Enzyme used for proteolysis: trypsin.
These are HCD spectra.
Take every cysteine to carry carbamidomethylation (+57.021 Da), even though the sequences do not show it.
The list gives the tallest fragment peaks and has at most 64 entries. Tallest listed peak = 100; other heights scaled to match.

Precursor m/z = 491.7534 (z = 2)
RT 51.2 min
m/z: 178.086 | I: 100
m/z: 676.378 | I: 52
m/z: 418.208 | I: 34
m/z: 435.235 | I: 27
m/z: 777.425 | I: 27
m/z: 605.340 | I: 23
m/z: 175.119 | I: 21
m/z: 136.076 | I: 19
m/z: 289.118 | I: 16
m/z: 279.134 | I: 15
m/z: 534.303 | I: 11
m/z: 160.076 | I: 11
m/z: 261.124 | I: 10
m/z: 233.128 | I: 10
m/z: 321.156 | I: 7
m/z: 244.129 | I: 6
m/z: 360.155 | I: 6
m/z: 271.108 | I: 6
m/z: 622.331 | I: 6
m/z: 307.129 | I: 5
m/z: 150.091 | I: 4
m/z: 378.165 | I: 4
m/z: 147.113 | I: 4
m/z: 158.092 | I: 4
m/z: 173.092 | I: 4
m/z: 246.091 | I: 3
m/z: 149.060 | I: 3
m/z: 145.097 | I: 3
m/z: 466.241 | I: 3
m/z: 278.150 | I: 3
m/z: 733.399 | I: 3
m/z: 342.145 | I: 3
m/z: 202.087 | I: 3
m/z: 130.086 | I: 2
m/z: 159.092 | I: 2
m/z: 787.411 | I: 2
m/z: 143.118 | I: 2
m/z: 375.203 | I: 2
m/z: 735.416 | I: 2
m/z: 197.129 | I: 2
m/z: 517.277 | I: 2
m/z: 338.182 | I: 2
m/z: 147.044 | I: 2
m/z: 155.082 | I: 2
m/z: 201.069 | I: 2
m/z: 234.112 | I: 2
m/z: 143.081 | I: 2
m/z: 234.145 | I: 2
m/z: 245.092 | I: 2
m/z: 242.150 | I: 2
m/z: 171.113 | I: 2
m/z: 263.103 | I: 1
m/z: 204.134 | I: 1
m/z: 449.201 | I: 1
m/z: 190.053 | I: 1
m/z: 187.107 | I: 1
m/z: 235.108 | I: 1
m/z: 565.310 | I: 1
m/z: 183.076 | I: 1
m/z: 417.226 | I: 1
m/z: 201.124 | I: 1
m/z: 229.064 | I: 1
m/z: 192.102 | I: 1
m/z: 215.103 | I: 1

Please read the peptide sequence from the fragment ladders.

Converting the precursor at m/z 491.7534 (2+) to neutral mass gives 981.492 Da.

The y series goes from the C-terminus, and its starting value is water plus a proton (19.018):
y1 175.119: +156.101 = R
y2 338.182: +163.063 = Y
y3 435.235: +97.053 = P
y4 534.303: +99.068 = V
y5 605.340: +71.037 = A
y6 676.378: +71.038 = A
y7 777.425: +101.047 = T
The gap from the last y ion to the whole peptide (MH+) is 205.07, which corresponds to Y with the terminal +42.01

The b ions, taken from the N-terminus, build up from a proton (1.007):
b 307.129: +306.122 = a gap that this step does not resolve
b 378.165: +71.036 = A
b 449.201: +71.036 = A

The peptide matched here is [Acetyl]-YTAAVPYR; its mass is calculated as 981.492 Da.

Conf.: confident, 99%
Matched peaks: imm. Y = 136.08, int(AA) = 143.08, int(AV-28) = 143.12, int(TA-28) = 145.10, int(TA-18) = 155.08, y1-17 = 158.09, int(AV) = 171.11, int(TA) = 173.09, y1 = 175.12, a1 = 178.09, int(VP) = 197.13, int(PY-28) = 233.13, int(AAV) = 242.15, int(TAA) = 244.13, int(PY) = 261.12, a2 = 279.13, b2-18 = 289.12, b2 = 307.13, y2-17 = 321.16, y2 = 338.18, b3-18 = 360.16, b3 = 378.17, y3-18 = 417.23, y3-17 = 418.21, y3 = 435.24, b4 = 449.20, y4-17 = 517.28, y4 = 534.30, y5 = 605.34, y6 = 676.38, y7 = 777.43